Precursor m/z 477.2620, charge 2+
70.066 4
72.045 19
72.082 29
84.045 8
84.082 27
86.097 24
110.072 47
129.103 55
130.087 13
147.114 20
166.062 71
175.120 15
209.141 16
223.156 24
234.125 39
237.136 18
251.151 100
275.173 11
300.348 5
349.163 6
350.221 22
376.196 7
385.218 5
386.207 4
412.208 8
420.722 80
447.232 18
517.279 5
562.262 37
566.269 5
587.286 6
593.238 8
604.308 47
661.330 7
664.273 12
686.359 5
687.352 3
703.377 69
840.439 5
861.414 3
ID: IHVSNQQK
Confidence: 0.99
Elemental formula: C40H68N14O13
Calculated monoisotopic mass: 952.5090 Da
Intensity explained: 70%
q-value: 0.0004
Protein: Eukaryotic translation initiation factor 3 subunit L (PF3D7_0612100, C6KSW5)
Taxon: Plasmodium falciparum
Precursor neutral mass: 952.509 Da
Peaks accounted for: 251.151 b2; 420.722 y7²⁺; 703.377 y6; 129.103 y1-H2O; 110.072 H immonium; 604.308 y5; 72.082 V immonium; 84.082 K-NH3 immonium; 223.156 a2; 86.097 L/I immonium; 350.221 b3; 147.114 y1; 237.136 int HV; 209.141 int HV-CO; 130.087 y1-NH3; 275.173 y2; 84.045 Q-NH3 immonium; 412.208 y7-NH3²⁺; 587.286 y5-NH3; 840.439 y7; 517.279 y4; 386.207 y3-NH3

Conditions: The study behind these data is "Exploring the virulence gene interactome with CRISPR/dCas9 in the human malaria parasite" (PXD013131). The sample was obtained from Plasmodium falciparum 3D7. Recorded for this sample: strain: 3D7. Protein cleavage by trypsin. These are HCD spectra acquired on Q Exactive HF-X.